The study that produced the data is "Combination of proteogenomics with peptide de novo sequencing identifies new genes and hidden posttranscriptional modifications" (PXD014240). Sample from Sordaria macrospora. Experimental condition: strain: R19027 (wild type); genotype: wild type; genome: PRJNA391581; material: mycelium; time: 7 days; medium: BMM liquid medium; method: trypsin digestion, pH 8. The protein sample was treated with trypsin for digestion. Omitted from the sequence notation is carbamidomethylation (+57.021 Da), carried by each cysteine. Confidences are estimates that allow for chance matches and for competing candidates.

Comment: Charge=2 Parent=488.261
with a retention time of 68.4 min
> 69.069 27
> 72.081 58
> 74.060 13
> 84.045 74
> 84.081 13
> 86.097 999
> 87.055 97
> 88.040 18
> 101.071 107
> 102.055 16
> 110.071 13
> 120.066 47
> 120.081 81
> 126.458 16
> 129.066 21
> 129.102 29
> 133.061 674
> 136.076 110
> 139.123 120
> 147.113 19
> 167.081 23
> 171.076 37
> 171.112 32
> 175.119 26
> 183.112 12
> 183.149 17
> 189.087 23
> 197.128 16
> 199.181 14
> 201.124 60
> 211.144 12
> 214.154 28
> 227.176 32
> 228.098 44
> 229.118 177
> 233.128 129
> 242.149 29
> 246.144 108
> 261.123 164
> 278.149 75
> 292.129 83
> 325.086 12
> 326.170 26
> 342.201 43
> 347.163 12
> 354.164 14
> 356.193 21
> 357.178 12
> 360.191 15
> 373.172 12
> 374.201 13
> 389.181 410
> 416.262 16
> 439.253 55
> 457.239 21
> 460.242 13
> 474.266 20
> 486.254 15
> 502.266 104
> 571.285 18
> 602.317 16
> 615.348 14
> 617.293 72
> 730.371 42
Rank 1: LDIPYQIN
Probability correct: 98%
Theoretical neutral mass: 974.5073 Da; Matched intensity: 79%; Cleavages seen: 6 of 7; Precursor neutral mass: 974.507 Da
Annotated peaks: y1 at 133.06, y2 at 246.14, y3 at 374.20, b2 at 229.12, b3 at 342.20, b4 at 439.25, b5 at 602.32, b6 at 730.37, y3-H2O at 356.19, y3-NH3 at 357.18, y5-NH3 at 617.29, a2 at 201.12, internal-IP-CO at 183.15, internal-IP at 211.14, internal-QI-CO at 214.15, internal-PY-CO at 233.13, internal-QI at 242.15, internal-PY at 261.12, internal-YQ at 292.13, internal-DIP at 326.17, internal-PYQ at 389.18, internal-IPYQ at 502.27, imm. Q-NH3 at 84.05, imm. L/I at 86.10, imm. N at 87.06, imm. D at 88.04, imm. Q at 101.07, imm. Y at 136.08